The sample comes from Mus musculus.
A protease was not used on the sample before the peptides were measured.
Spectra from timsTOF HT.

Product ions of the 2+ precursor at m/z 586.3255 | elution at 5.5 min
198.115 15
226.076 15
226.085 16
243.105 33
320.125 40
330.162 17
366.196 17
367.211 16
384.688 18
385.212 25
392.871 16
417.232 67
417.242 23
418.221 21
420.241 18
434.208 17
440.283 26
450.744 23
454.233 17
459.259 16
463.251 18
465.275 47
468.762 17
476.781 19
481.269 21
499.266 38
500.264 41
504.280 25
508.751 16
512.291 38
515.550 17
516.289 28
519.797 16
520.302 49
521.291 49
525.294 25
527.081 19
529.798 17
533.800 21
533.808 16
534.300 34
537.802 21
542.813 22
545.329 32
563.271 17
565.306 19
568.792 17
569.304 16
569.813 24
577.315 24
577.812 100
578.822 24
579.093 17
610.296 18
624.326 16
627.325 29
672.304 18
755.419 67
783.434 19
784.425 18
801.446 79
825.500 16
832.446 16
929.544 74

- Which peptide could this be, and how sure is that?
  NQKQQKPTLS
Conf.: firm

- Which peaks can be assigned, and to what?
  - 226.085: b2-NH3
- 243.105: b2
- 417.232: y4
- 418.221: b7-NH3++
- 440.283: int(KPTL)
- 465.275: y8++
- 499.266: b4
- 520.302: y9-H2O++
- 525.294: b9-NH3++
- 533.800: b9++
- 545.329: y5
- 577.315: parent-H2O++
- 577.812: parent-NH3++
- 610.296: b5-NH3
- 627.325: b5
- 755.419: b6
- 783.434: y7-H2O
- 784.425: y7-NH3
- 801.446: y7
- 929.544: y8

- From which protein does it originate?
  eIF5-mimic protein 2 (Bzw1, Q9CQC6), residues 3 to 12.

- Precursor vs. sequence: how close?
  The theoretical m/z is 586.3251, which gives an error of +0.6 ppm.

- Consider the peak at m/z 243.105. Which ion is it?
  m/z 243.105 is assigned as b2, that is, the first 2 residues (NQ), charge 1+.